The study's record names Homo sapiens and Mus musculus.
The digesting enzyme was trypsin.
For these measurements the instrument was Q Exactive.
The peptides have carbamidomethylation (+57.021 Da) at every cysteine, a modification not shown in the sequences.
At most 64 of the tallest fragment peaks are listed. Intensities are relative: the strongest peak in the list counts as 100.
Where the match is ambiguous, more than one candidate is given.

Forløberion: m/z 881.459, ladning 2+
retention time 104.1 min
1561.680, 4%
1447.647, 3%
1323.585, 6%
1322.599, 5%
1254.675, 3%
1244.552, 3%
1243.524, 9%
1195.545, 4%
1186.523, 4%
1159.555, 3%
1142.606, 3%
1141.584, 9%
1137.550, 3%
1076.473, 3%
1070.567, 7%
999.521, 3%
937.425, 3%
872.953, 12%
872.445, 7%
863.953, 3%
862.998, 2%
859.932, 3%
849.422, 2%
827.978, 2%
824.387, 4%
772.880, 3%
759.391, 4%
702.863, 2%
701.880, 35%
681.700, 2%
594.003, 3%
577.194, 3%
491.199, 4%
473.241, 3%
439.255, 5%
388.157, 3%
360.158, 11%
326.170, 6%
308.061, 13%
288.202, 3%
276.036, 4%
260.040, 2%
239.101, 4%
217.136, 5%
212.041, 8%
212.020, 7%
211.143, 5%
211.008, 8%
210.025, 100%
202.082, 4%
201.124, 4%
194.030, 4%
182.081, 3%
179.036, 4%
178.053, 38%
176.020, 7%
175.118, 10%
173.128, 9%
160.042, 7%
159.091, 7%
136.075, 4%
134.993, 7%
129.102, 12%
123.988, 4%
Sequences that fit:
- MIDMLAANSGRVTNLR, probability 0.90
Modified residues: none
Matched intensity: 22%
Bond coverage: 5 of 15
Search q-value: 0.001
Observed mass: 1760.903 Da
Fragment ions: 175.118 = y1 | 217.136 = a2 | 288.202 = y2 | 360.158 = b3 | 473.241 = int(IDML) | 491.199 = b4 | 701.880 = y13^2 | 759.391 = y14^2 | 872.445 = p-H2O^2 | 872.953 = p-H2O^2 13C | 999.521 = y9-NH3 | 1070.567 = y10-NH3